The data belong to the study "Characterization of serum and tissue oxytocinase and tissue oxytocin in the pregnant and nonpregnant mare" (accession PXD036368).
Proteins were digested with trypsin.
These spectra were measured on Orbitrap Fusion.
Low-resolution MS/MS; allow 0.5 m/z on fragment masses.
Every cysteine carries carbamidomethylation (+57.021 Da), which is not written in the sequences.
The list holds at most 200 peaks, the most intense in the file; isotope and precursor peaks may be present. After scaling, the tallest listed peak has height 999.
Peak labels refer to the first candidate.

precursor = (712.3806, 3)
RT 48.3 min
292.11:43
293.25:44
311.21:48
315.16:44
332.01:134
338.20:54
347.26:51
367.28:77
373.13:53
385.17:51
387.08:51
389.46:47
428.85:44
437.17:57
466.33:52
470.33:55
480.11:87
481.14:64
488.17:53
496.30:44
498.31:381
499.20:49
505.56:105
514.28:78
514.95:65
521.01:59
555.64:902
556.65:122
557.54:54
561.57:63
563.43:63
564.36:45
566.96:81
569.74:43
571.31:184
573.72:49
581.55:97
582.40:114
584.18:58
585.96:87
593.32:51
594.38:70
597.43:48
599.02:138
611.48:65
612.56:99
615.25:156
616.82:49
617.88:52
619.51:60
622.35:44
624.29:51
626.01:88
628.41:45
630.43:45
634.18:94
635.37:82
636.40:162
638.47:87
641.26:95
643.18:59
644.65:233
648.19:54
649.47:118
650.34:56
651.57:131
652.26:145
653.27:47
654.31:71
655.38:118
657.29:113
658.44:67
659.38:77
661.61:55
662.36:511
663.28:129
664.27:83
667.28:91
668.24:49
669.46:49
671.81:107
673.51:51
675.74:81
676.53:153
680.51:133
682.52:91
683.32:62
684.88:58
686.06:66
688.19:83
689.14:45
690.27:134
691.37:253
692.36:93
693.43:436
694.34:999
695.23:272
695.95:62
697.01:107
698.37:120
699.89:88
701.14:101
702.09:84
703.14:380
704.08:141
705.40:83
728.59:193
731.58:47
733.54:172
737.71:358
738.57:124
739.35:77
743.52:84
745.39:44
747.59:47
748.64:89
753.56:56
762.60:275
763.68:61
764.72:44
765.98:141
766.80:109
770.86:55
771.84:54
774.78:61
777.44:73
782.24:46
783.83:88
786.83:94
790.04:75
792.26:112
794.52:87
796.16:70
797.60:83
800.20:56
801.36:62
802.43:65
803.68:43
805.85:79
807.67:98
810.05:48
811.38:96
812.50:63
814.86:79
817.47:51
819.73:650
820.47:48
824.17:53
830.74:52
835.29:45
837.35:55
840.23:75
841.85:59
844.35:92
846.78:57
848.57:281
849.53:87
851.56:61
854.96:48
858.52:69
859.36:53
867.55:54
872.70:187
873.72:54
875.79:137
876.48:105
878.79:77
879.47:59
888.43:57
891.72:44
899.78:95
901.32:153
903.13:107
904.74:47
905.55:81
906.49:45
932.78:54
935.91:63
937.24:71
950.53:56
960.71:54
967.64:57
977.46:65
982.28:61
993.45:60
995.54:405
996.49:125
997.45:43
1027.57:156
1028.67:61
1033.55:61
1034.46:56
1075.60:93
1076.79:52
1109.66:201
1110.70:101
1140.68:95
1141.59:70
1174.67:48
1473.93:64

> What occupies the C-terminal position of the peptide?
Arginine, i.e. R.

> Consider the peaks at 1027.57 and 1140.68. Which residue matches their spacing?
Here the gap is 113.11, a match for leucine or isoleucine (L/I) with its residue mass of 113.08.

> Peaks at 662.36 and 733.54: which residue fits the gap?
Gap 71.18: alanine (A), residue mass 71.04.

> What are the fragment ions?
y2 (338.20); b4 (385.17); b5 (498.31); b5 isotope (499.20); b11(2+) (571.31); b6-H2O (594.38); b12(2+) (644.65); y5 (662.36); y5 isotope (663.28); b7 (669.46); b14-H2O(2+) (728.59); y6 (733.54); b14(2+) (737.71); y13(2+) (762.60); y14(2+) (819.73); y7 (848.57); y7 isotope (849.53); b17(2+) (899.78); y8-H2O (977.46); y8 (995.54); y8 isotope (996.49); b10 (1027.57); b10 isotope (1028.67); b11 (1140.68); b11 isotope (1141.59)

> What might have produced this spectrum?
1. ATVLINGPNFIFDAPQVYR	99%

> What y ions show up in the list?
y2, y5, y6, y7, y8, y13 and y14.

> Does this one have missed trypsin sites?
No site was missed.

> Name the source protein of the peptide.
Bile acid-CoA:amino acid N-acyltransferase (BAAT, F7CVD9), residues 301 to 319.